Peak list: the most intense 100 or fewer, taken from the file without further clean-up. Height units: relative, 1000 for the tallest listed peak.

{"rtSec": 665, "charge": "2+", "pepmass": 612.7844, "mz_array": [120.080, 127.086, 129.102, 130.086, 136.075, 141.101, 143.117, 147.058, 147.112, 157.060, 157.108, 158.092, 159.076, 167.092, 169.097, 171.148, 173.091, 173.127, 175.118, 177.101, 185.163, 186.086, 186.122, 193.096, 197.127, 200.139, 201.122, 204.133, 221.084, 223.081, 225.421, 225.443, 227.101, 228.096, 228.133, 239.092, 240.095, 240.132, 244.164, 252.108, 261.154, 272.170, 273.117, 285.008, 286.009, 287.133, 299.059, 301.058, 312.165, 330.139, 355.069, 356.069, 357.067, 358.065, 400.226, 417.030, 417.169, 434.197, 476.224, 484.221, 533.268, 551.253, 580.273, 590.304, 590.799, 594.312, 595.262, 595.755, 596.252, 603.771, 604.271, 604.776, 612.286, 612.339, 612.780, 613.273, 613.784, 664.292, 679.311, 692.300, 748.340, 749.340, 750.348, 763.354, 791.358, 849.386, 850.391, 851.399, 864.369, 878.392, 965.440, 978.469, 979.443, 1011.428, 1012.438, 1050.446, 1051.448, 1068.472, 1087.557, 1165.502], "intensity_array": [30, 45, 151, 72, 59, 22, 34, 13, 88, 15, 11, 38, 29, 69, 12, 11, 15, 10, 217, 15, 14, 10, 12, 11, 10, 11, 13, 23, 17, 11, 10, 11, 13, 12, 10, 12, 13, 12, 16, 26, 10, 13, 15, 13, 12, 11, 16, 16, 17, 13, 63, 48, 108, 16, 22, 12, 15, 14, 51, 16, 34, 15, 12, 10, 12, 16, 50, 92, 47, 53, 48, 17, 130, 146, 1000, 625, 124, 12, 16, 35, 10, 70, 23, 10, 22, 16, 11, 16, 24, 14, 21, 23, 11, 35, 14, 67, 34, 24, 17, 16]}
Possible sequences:
1) (cam)-RFDSEVSGDR - 65%
2) RFD(cam)SEVSGDR - 5%
Fragment assignments under the best match:
120.080 immonium F
157.108 y1-18
158.092 y1-17
175.118 y1
273.117 y2-17
330.139 y3-17
417.169 y4-17
434.197 y4
476.224 b3
533.268 y5
603.771 precursor-18^2
604.271 precursor-18^2 13C
604.776 precursor-18^2 13C2
612.780 precursor^2
692.300 b5
749.340 y7
750.348 y7 13C
791.358 b6
864.369 y8
878.392 b7
1011.428 y9
1012.438 y9 13C
1050.446 b9
1051.448 b9 13C

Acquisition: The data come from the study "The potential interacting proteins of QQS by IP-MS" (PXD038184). Taxon: Arabidopsis thaliana. Conditions of this sample: material: anthers; time: flower stage 12-15; extract: immunoprecipitate. Proteolysis was carried out with trypsin. For these measurements the instrument was LTQ and fragmentation was done by HCD.